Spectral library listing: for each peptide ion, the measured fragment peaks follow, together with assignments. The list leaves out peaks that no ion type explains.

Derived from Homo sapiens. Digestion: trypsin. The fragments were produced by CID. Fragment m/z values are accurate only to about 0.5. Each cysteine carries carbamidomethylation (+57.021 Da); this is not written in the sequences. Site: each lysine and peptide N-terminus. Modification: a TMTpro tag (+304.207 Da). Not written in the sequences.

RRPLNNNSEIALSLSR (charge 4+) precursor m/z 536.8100
785.38(51) b11 2+
759.39(7) y7
749.86(24) b10 2+
693.29(27) b9 2+
647.43(7) y6 M+1
646.37(38) y6
576.22(10) y5 M+1
575.30(50) y5
528.34(7) b6 2+
524.01(100) b11 3+
500.32(68) b10 3+
471.27(7) b5 2+
462.14(58) y4
375.16(14) y3
262.13(7) y2
P(correct): 99%

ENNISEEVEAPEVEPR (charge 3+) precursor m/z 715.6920
1419.69(15) b10
1120.55(12) b7
1025.51(6) y9
991.60(7) b6
973.52(12) b6-H2O
927.44(17) y8 M+1
926.54(43) y8
872.90(9) b13 2+
862.55(9) b5
856.46(8) y15 2+
798.44(7) y7 M+1
797.44(37) y7
776.44(10) b4 M+1
775.48(35) b4
727.36(27) y6 M+1
726.43(100) y6
685.80(8) y12 2+
674.82(81) b9 2+
662.40(6) b3
645.31(25) b3-NH3
644.39(6) b3-H2O
610.33(65) b8 2+
560.80(39) b7 2+
401.28(15) y3
272.26(16) y2
P(correct): 99%

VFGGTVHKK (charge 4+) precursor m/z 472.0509
866.47(13) b6 M+1
865.47(23) b6
848.47(6) b6-H2O M+1
847.47(11) b6-H2O
767.36(9) b5 M+1
766.42(20) b5
749.40(6) b5-H2O M+1
748.43(11) b5-H2O
741.43(5) y8 2+
666.34(4) b4 M+1
665.36(8) b4
608.35(4) b3
560.33(10) y4 2+
510.88(95) y3 2+
501.81(17) b7 2+
479.25(28) b8 3+
452.38(12) y1 M+1
451.37(48) y1
442.56(100) y2 2+
404.34(8) b1
374.10(12) y4 3+
P(correct): 99%

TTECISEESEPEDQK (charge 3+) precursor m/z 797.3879
1471.71(20) b10 M+1
1470.71(32) b10
1254.61(10) b8
1126.62(5) b7 M+1
1125.60(9) b7
996.56(7) b6
921.49(28) y5 M+1
920.55(80) y5
910.49(6) b5 M+1
909.51(21) b5
780.36(16) b4-NH3 M+1
779.40(100) b4-NH3
726.80(9) b10-H2O 2+
694.45(9) y3
671.32(6) b9 2+
662.34(12) b9-H2O 2+
636.42(8) b3
627.82(26) b8 2+
579.36(8) y2
554.34(9) b7-H2O 2+
460.79(64) y5 2+
451.31(19) y1
P(correct): 99%

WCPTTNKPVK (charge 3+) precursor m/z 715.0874
1064.51(11) b6
826.90(39) y9 2+
748.87(89) b7 2+
652.23(17) b2 M+1
651.34(37) b2
648.38(29) y3 M+1
647.40(100) y3
550.31(11) y2
491.28(33) b1
463.24(11) a1
451.34(37) y1
P(correct): 99%